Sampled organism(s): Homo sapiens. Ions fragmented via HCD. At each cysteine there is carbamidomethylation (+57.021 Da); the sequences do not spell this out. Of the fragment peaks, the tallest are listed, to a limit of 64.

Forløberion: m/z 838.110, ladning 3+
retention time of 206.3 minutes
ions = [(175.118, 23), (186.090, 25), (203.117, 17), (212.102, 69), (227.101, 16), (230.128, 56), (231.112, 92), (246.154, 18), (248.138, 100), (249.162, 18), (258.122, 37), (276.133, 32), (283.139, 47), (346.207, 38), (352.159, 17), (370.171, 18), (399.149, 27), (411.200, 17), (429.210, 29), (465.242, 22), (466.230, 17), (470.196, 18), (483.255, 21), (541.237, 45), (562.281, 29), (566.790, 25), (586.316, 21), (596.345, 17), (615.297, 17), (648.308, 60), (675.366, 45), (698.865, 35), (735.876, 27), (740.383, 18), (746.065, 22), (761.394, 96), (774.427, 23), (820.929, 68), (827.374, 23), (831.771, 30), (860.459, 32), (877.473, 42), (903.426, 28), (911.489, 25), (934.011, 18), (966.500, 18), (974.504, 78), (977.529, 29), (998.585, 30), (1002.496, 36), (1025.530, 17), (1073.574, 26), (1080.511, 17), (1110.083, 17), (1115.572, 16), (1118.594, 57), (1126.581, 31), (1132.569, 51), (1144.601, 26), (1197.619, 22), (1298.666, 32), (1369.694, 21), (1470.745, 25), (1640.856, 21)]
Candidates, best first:
1. QFPNASLIGLTATATNHVLTDAQK as its M+1 isotope 90%
Modified residues: none
Formula: C110H179N31O36
Matched intensity: 49%
Bond coverage: 16 of 23
Species: Homo sapiens
Neutral mass: 2511.308 Da (M+1 peak)
Order not fixed by the main ion series: Q1-F2, P3-A5, G9-L10, T20-D21, A22-K24
Peak identities: 248.138 a2+ | 212.102 internal PN | 820.929 y16++ | 1118.594 y22++ | 283.139 internal PNA | 675.366 y6+ | 541.237 b5-NH3+ | 877.473 y17++ | 346.207 y3+ | 258.122 b2-H2O+ | 276.133 b2+ | 1298.666 y12+ | 1126.581 y10+ | 831.771 p-H2O+++ | 562.281 y5+ | 977.529 y19++ | 735.876 y14++ | 1470.745 y14+ | 911.489 y8+ | 774.427 y7+ | 746.065 y22+++ | 1197.619 y11+ | 1640.856 y16+ | 1369.694 y13+ | 483.255 internal PNASL | 470.196 b4-NH3+ | 370.171 internal PNAS | 934.011 y18++ | 1025.530 y9+ | 1110.083 b22-H2O++